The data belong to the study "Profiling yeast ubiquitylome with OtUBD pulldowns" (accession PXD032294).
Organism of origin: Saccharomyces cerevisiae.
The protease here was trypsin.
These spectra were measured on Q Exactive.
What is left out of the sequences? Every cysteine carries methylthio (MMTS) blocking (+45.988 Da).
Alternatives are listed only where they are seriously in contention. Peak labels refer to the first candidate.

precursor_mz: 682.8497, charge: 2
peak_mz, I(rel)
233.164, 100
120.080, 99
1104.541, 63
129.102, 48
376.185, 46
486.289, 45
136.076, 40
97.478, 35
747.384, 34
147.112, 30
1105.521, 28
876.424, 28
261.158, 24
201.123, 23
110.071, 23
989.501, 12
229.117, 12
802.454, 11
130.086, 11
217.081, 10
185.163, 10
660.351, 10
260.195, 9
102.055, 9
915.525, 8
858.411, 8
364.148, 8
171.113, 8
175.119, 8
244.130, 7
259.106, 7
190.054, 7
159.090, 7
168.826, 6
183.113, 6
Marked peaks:
- 102.06: imm(E)
- 120.08: imm(F)
- 129.10: y1-H2O
- 130.09: y1-NH3
- 147.11: y1
- 201.12: int ID-CO
- 217.08: int ES
- 229.12: int ID
- 233.16: a2
- 260.20: y2
- 261.16: b2
- 376.19: b3
- 486.29: y4
- 660.35: y6
- 747.38: y7
- 858.41: y8-H2O
- 876.42: y8
- 989.50: y9
- 1104.54: y10
Rank 1: FIDLESSSPELK
Estimated confidence: 99%
Precursor error: -1.7 ppm
Cleavages seen: 8 of 11
Protein match: Small ribosomal subunit protein eS7B (RPS7B, P48164)
Precursor neutral mass: 1363.685 Da
Cleavage: one end was not made by the enzyme